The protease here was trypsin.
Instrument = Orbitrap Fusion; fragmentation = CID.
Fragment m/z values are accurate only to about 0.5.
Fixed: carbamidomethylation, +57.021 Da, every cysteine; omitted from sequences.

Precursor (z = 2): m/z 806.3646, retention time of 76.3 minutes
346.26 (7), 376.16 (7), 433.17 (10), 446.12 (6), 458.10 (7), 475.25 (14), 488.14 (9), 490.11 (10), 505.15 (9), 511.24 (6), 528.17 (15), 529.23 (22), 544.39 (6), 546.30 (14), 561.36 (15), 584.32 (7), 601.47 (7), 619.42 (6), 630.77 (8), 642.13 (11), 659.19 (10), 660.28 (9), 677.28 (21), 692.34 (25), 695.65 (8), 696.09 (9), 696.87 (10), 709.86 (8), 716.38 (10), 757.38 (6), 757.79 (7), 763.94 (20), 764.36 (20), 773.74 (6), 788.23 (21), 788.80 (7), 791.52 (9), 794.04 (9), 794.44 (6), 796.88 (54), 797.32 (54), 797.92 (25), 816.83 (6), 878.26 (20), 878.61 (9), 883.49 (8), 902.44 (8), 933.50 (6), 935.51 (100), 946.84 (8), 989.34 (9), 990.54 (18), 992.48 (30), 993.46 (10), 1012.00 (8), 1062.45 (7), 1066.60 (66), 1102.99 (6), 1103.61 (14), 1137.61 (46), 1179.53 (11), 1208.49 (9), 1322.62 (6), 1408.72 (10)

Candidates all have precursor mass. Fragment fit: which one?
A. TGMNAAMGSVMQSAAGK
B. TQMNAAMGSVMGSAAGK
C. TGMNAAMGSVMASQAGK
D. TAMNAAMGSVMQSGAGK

The peptide is TGMNAAMGSVMQSAAGK (A). Matched b and y ion counts: 16 for A, 9 for B, 14 for C and 2 for D.

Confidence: 99%
Peak annotations: y10 = 935.51, y11 = 1066.60, p-H2O++ = 797.32, y12 = 1137.61, y7 = 692.34, b6-NH3 = 529.23, b7 = 677.28, y6 = 561.36, b5 = 475.25, b6 = 546.30, b12 = 1179.53, b15 = 1408.72, y5 = 433.17, b8-H2O = 716.38, y9 = 878.61, y8 = 791.52, y13 = 1208.49, b10-H2O = 902.44, b5-NH3 = 458.10, a4 = 376.16, y4 = 346.26, y6-NH3 = 544.39, y14 = 1322.62